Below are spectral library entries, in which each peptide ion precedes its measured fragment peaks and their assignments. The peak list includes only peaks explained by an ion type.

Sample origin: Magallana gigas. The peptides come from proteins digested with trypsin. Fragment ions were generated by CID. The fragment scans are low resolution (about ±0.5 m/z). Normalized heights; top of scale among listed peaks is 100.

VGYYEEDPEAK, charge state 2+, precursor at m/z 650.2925
218.16 Th / 9 "y2+"
320.10 Th / 16 "b3+"
444.33 Th / 69 "y4+"
445.21 Th / 8 "y4+ M+1"
455.30 Th / 27 "a4+"
483.28 Th / 11 "b4+"
559.25 Th / 33 "y5+"
560.41 Th / 6 "y5+ M+1"
572.42 Th / 65 "y9++"
594.34 Th / 8 "b5-H2O+"
612.40 Th / 21 "b5+"
613.39 Th / 6 "b5+ M+1"
641.39 Th / 33 "parent-H2O++"
688.35 Th / 54 "y6+"
689.47 Th / 13 "y6+ M+1"
723.37 Th / 6 "b6-H2O+"
741.41 Th / 8 "b6+"
817.44 Th / 100 "y7+"
818.45 Th / 19 "y7+ M+1"
838.31 Th / 11 "b7-H2O+"
856.24 Th / 50 "b7+"
857.34 Th / 20 "b7+ M+1"
980.41 Th / 74 "y8+"
981.33 Th / 25 "y8+ M+1"
1082.33 Th / 17 "b9+"
1083.39 Th / 6 "b9+ M+1"
1143.46 Th / 7 "y9+"
1153.55 Th / 11 "b10+"
1154.58 Th / 5 "b10+ M+1"
1200.53 Th / 10 "y10+"
1201.57 Th / 6 "y10+ M+1"
ID confidence: very high